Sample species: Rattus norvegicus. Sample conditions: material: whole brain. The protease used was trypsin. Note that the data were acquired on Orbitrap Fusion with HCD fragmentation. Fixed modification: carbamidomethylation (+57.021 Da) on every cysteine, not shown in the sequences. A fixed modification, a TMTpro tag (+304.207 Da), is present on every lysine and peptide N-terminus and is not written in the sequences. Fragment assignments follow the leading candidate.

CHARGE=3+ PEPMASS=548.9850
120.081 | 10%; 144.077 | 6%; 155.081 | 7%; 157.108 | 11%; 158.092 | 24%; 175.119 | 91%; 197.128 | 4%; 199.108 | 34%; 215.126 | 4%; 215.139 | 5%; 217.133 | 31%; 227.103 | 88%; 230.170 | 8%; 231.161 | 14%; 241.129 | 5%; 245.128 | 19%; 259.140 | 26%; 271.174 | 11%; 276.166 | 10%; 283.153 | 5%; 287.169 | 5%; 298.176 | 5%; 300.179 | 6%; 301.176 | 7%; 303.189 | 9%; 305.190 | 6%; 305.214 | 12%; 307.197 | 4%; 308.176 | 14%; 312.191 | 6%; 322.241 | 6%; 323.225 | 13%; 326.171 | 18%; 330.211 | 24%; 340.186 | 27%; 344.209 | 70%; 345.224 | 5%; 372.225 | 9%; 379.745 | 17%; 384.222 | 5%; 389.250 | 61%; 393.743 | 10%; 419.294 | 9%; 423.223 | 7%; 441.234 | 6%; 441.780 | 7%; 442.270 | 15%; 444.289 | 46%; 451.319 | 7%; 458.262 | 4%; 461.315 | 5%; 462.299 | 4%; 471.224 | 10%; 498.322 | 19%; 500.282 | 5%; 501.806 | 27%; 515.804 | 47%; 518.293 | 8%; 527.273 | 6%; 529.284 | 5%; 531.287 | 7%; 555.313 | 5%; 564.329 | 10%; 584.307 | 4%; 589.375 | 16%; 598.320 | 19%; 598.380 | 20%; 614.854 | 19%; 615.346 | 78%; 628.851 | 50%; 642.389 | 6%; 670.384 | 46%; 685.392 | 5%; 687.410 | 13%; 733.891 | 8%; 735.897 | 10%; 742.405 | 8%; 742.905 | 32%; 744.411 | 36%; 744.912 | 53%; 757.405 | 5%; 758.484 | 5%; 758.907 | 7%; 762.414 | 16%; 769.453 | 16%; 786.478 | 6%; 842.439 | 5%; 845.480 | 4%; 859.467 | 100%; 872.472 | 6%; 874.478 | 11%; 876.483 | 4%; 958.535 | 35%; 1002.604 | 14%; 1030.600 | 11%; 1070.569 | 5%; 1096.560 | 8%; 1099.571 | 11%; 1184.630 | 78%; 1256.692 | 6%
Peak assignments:
m/z 120.081: Imm-F
m/z 157.108: y1-H2O
m/z 158.092: y1-NH3
m/z 175.119: y1
m/z 197.128: internal VP
m/z 199.108: internal PE-CO
m/z 215.139: internal IT
m/z 217.133: internal PF-CO
m/z 227.103: internal PE
m/z 231.161: b1^2
m/z 245.128: internal PF
m/z 259.140: y2-NH3
m/z 271.174: b2-NH3^2
m/z 276.166: y2
m/z 305.214: whole tag
m/z 308.176: y5^2
m/z 326.171: internal PEV
m/z 340.186: internal PEI
m/z 344.209: b3^2
m/z 372.225: y3-NH3
m/z 389.250: y3
m/z 393.743: b4^2
m/z 423.223: internal PEVP
m/z 441.234: internal PEIT
m/z 442.270: b5^2
m/z 461.315: b1
m/z 471.224: internal PFPE
m/z 500.282: y4-H2O
m/z 515.804: b6^2
m/z 518.293: y4
m/z 564.329: b7^2
m/z 584.307: y10-NH3^2
m/z 598.320: y5-NH3
m/z 615.346: y5
m/z 628.851: b8^2
m/z 670.384: b3-NH3
m/z 685.392: b9^2
m/z 687.410: b3
m/z 744.411: y6-H2O
m/z 758.484: a4
m/z 762.414: y6
m/z 769.453: b4-NH3
m/z 786.478: b4
m/z 842.439: y7-NH3
m/z 859.467: y7
m/z 958.535: y8
m/z 1002.604: a6
m/z 1030.600: b6
m/z 1184.630: y10
m/z 1256.692: b8
Leading candidate: RPEVPFPEITR
Estimated probability: 0.99
Alternatives: none found
PTMs: only the fixed ones | Formula: C69[13C]7H122N18[15N]2O20 | Theoretical neutral mass: 1643.9320 Da | Backbone bonds with an ion: 9 of 10 | From protein: High mobility group protein 20A (Hmg20a, A0A8I6ATE6) | Residues: 128-138 | Protein's organism: Rattus norvegicus | Measured neutral mass: 1643.933 Da | Residues whose order the peaks leave open: P2-E3